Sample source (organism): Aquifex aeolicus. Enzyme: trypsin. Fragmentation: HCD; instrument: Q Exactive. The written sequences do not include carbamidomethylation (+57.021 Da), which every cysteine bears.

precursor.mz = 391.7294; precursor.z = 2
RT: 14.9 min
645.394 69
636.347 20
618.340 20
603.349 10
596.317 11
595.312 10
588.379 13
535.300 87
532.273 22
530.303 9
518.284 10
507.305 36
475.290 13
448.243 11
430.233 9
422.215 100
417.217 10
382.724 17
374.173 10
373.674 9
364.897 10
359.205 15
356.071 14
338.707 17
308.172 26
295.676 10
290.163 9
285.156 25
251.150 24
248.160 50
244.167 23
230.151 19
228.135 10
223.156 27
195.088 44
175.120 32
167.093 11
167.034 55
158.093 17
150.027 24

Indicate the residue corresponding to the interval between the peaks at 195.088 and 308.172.
Gap 113.084: leucine or isoleucine (L/I), residue mass 113.084.

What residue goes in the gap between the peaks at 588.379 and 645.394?
Taking the difference yields 57.015, in agreement with glycine (G), residue mass 57.021.

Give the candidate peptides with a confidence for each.
HGINLTK (almost certain)

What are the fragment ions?
y_2 248.160, y_4 475.290, y_5 588.379, y_6 645.394, b_2 195.088, b_3 308.172, b_4 422.215, b_5 535.300, b_6 636.347, y_2-H2O 230.151, b_3-H2O 290.163, b_6-H2O 618.340, a_2 167.093, a_5 507.305, precursor-H2O(2+) 382.724, internal IN 228.135, internal GIN 285.156

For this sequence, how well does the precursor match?
From the calculated m/z, 391.7296, an error of -0.5 ppm follows.